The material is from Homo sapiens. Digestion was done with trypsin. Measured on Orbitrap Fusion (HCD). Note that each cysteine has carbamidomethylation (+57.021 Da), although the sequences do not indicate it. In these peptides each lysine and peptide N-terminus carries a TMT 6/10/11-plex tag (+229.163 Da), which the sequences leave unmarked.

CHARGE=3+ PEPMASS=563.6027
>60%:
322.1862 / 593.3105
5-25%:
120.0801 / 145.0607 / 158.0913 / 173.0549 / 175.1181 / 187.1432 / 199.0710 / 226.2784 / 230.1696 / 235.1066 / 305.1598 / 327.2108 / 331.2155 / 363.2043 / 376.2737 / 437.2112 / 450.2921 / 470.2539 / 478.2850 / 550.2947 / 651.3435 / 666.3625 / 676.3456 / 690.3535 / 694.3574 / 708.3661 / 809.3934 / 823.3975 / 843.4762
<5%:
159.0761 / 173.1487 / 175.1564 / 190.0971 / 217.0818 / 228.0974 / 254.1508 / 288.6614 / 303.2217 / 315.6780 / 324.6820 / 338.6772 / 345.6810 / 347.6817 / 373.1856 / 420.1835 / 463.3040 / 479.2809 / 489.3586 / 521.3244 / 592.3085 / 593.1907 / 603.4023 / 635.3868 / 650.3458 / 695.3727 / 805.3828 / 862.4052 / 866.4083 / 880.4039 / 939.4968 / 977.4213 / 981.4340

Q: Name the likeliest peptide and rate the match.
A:
- TFDTN(+0.98)GDGTIDFR, probability 99%

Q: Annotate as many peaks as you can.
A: y1 at 175.1181, y2 at 322.1862, y3 at 437.2112, y4 at 550.2947, y5 at 651.3435, y6 at 708.3661, y7 at 823.3975, y8 at 880.4039, b1 at 331.2155, b2 at 478.2850, b3 at 593.3105, b4 at 694.3574, b5 at 809.3934, b6 at 866.4083, b7 at 981.4340, y1-NH3 at 158.0913, y2-NH3 at 305.1598, y3-NH3 at 420.1835, y6-H2O at 690.3535, y6-H2O^2 at 345.6810, y7-H2O at 805.3828, y8-H2O at 862.4052, y9-H2O at 977.4213, b4-H2O at 676.3456, a1 at 303.2217, a2 at 450.2921, a4 at 666.3625, int. N(+0.98)G-CO at 145.0607, int. GT at 159.0761, int. N(+0.98)G at 173.0549, int. DT-H2O at 199.0710, int. DT at 217.0818, imm F at 120.0801, cleaved tag at 230.1696

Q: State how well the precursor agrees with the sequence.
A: From the calculated m/z, 563.6037, an error of -1.8 ppm follows.

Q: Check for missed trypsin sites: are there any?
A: Zero missed sites.

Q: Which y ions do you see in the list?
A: y1, y2, y3, y4, y5, y6, y7 and y8.